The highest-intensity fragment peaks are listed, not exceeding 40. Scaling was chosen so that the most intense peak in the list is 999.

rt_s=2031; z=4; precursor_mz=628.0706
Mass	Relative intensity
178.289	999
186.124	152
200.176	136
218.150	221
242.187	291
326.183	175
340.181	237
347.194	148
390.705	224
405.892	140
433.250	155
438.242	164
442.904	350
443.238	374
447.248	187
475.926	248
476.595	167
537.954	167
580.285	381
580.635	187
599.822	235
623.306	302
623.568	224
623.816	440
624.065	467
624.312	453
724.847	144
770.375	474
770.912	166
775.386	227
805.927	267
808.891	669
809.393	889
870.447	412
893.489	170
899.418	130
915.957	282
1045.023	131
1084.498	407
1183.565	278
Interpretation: GKEQHVTIPAHQVNAEFFEE[Methyl]GK (confidence 0.65); else GKEQHVTIPAHQVNAEFFEEGK[Methyl] (confidence 0.10); else none of these (confidence 0.25)
These differ only in where the modification sits.
Peak annotations (top candidate): 186.12 -> b2, 340.18 -> b6^2+, 347.19 -> y3, 390.71 -> b7^2+, 438.24 -> b8-H2O^2+, 442.90 -> b12^3+, 443.24 -> b12^3+ 13C, 447.25 -> b8^2+, 475.93 -> b13^3+, 580.29 -> b5, 580.64 -> b16^3+, 599.82 -> b11^2+, 623.31 -> y5, 623.57 -> prec-H2O^4+, 623.82 -> prec-NH3^4+, 624.07 -> prec-NH3^4+ 13C, 624.31 -> prec-NH3^4+ 13C2, 724.85 -> y12^2+, 770.38 -> y6, 775.39 -> y20^3+, 805.93 -> b15^2+, 808.89 -> y14^2+, 809.39 -> y14^2+ 13C, 870.45 -> b16^2+, 893.49 -> b8, 899.42 -> y7, 915.96 -> y16^2+, 1084.50 -> y9, 1183.57 -> y10

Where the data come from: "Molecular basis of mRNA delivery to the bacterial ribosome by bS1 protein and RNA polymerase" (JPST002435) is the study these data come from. Biological source: Escherichia coli. Sample details: fraction: peptide SEC fraction 8. Enzyme used for proteolysis: trypsin. Fragment spectra were generated by HCD and measured on Orbitrap Fusion Lumos.